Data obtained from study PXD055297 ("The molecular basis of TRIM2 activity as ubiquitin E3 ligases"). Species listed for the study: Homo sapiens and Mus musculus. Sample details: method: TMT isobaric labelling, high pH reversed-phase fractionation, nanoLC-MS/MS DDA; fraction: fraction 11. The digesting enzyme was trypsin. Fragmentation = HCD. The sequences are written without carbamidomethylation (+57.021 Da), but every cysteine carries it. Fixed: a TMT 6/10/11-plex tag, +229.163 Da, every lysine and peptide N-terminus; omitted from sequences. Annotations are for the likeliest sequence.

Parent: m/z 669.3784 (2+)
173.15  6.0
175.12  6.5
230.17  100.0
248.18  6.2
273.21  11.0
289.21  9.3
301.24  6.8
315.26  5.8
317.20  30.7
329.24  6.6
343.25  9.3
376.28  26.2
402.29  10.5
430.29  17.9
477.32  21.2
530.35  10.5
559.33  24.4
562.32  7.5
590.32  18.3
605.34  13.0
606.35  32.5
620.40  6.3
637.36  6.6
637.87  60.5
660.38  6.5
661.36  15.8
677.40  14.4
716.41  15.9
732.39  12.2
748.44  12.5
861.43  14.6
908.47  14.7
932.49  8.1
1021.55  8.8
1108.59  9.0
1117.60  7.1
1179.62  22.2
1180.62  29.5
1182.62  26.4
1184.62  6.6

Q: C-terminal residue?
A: It is lysine (K).

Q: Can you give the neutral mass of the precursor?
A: 1336.742 Da, which is the difference m/z − 1.00728 multiplied by 2.

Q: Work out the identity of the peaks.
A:
376.28  y1 +K
477.32  y2 +T
677.40  y4 +AE
748.44  y5 +A
908.47  y6 +C
1021.55  y7 +L
317.20  b1 +S
430.29  b2 +L
590.32  b3 +C
661.36  b4 +A
732.39  b5 +A
861.43  b6 +E
289.21  a1
402.29  a2
562.32  a3
660.38  prec-H2O++
230.17  cleaved tag

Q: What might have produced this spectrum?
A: SLCAAETK
Est. probability: 0.99

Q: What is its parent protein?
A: Protein NDNF (Ndnf, Q8C119, Mus musculus), residues 223 to 230.

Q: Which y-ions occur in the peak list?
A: y1, y2, y4, y5, y6 and y7.

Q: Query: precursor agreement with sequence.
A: The error is -0.3 ppm relative to the theoretical m/z of 669.3786.

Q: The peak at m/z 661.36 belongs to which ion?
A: The ion b4 gives the peak at m/z 661.36; it corresponds to the first 4 residues (SLCA), charge 1+.